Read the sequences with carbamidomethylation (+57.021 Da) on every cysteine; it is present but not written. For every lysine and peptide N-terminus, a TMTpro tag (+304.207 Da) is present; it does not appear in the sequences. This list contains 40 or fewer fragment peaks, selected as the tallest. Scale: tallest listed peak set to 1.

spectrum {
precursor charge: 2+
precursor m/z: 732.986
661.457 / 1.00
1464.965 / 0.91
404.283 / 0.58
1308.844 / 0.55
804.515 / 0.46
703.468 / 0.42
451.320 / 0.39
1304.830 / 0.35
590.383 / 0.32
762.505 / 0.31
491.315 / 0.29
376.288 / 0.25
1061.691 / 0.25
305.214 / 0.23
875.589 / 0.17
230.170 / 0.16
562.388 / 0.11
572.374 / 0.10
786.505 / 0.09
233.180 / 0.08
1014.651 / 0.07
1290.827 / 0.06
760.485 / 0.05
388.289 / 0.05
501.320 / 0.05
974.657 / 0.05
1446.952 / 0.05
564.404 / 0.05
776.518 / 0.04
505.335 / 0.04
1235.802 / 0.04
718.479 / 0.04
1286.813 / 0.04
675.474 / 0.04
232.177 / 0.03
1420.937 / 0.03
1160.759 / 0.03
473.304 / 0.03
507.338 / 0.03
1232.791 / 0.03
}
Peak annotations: 451.320 y1, 564.404 y2, 661.457 y3, 762.505 y4, 875.589 y5, 974.657 y6, 1061.691 y7, 404.283 b1, 491.315 b2, 590.383 b3, 703.468 b4, 804.515 b5, 1014.651 b7, 473.304 b2-H2O, 572.374 b3-H2O, 786.505 b5-H2O, 376.288 a1, 562.388 a3, 675.474 a4, 776.518 a5, 1464.965 precursor, 305.214 tag ion
Candidate peptides: {"VSVLTPLK": "99%"}
Modified residues: only the fixed ones
Bonds covered: 7 of 7
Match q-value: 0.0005
Protein: Transmembrane protein 47 (TMEM47, A0A9F2R0K6)
Taxon: Python bivittatus
Order not shown by the fragments: none

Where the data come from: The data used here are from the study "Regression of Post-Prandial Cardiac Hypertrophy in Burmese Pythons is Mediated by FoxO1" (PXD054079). organism=Python bivittatus. The sample: material: heart ventricle tissue; mixed: pooled feeding timepoints (TMT multiplex). Digestion: trypsin. MS/MS acquired on Q Exactive HF-X. Peaks come from MaxQuant's processed lists, in which most multiply charged fragments are given as 1+.